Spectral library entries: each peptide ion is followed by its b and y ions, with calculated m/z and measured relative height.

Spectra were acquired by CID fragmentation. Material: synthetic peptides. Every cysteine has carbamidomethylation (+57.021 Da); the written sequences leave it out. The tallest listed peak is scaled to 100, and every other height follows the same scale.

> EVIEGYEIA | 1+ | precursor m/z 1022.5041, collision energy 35
933.46|100 = b8
820.37|72 = b7
691.33|21 = b6
681.31|12 = y6
794.39|7 = y7
528.27|3 = b5
471.24|3 = b4
552.27|1 = y5
332.18|1 = y3
342.20|1 = b3
495.24|1 = y4
893.46|1 = y8

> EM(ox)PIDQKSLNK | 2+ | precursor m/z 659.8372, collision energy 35
1042.59|100 = y9
521.80|74 = y9^2
717.43|34 = y6
832.45|25 = y7
595.32|21 = y10^2
277.09|13 = b2
461.27|13 = y4
589.37|7 = y5
602.25|6 = b5
261.16|5 = y2
1172.56|4 = b10
487.22|3 = b4
945.43|3 = b8
945.54|3 = y8
1058.52|3 = b9
374.14|3 = b3
374.24|3 = y3
586.78|2 = b10^2
730.31|2 = b6
858.40|2 = b7
473.22|1 = b8^2
473.27|1 = y8^2
416.73|1 = y7^2
359.22|1 = y6^2
295.19|1 = y5^2

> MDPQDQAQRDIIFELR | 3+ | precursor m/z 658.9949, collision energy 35
864.96|100 = y14^2
649.79|41 = b11^2
677.40|24 = y5
706.34|18 = b12^2
922.47|16 = y15^2
564.31|15 = y4
694.89|14 = y11^2
752.40|10 = y12^2
593.25|10 = b10^2
790.48|9 = y6
630.86|9 = y10^2
587.21|6 = b5
247.07|6 = b2
844.39|6 = b14^2
816.43|5 = y13^2
288.20|5 = y2
595.34|3 = y9^2
531.31|3 = y8^2
779.87|3 = b13^2
905.51|3 = y7
417.25|3 = y3
900.93|3 = b15^2
715.27|3 = b6
914.37|2 = b8
472.19|2 = b4
786.31|2 = b7
535.74|2 = b9^2
1185.50|1 = b10
282.66|1 = y4^2
339.20|1 = y5^2
344.13|1 = b3
1189.67|1 = y9
1298.58|1 = b11
453.26|1 = y7^2
209.13|1 = y3^2
1070.47|1 = b9
1260.71|1 = y10

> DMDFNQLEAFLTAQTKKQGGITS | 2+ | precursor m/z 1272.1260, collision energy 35
1219.60|100 = b22^2
1219.66|100 = y12
1091.58|89 = y20^2
1214.61|80 = y22^2
1332.75|57 = y13
1047.58|53 = y10
1550.85|51 = y15
1118.62|49 = y11
1479.82|47 = y14
1149.09|38 = y21^2
1679.90|37 = y16
919.52|28 = y9
690.38|26 = y7
1064.44|23 = b9
1055.52|22 = b18^2
1211.50|22 = b10
818.47|20 = y8
1018.04|17 = y19^2
1792.98|17 = y17
1324.59|16 = b11
1084.03|15 = b19^2
1169.08|14 = b21^2
1981.97|14 = b17
864.36|13 = b7
751.27|12 = b6
993.40|11 = b8
1425.64|10 = b12
896.99|9 = y17^2
961.02|8 = y18^2
623.21|6 = b5
1112.54|6 = b20^2
840.45|5 = y16^2
562.28|5 = y6
1624.73|5 = b14
1725.78|4 = b15
509.17|4 = b4
1496.67|3 = b13
991.49|3 = b17^2
740.41|2 = y14^2
362.10|2 = b3
610.34|2 = y12^2
1921.04|2 = y18
927.44|2 = b16^2
1853.87|2 = b16
434.22|1 = y5
377.20|1 = y4

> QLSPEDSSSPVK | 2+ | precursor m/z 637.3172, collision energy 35
473.23|100 = y9^2
516.75|36 = y10^2
517.30|36 = y5
945.45|35 = y9
1032.48|31 = y10
604.33|17 = y6
719.36|14 = y7
343.23|12 = y3
430.27|10 = y4
242.15|9 = b2
329.18|5 = b3
848.40|4 = y8
670.30|3 = b6
573.29|2 = y11^2
1127.52|1 = b11
1145.57|1 = y11
844.37|1 = b8
246.18|1 = y2
931.40|1 = b9
555.28|1 = b5
757.34|1 = b7
426.23|1 = b4
1028.45|1 = b10
360.18|1 = y7^2

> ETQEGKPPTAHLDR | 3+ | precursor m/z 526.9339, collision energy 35
453.74|100 = y8^2
546.30|88 = y10^2
610.82|52 = y11^2
611.33|49 = y5
674.85|47 = y12^2
517.79|20 = y9^2
403.23|16 = y3
270.65|15 = y4^2
540.29|14 = y4
906.48|11 = y8
702.84|11 = b13^2
175.12|7 = y1
306.17|6 = y5^2
405.22|6 = y7^2
712.37|5 = y6
488.20|5 = b4
809.43|4 = y7
290.15|4 = y2
520.26|3 = b10^2
231.10|3 = b2
645.33|2 = b12^2
725.38|1 = y13^2
359.16|1 = b3
673.32|1 = b6
545.22|1 = b5
588.79|1 = b11^2
356.69|1 = y6^2
1039.51|1 = b10
434.21|1 = b8^2
385.69|1 = b7^2
968.47|1 = b9
770.37|1 = b7
202.12|1 = y3^2
1176.56|1 = b11
337.16|1 = b6^2
1091.60|1 = y10
867.42|1 = b8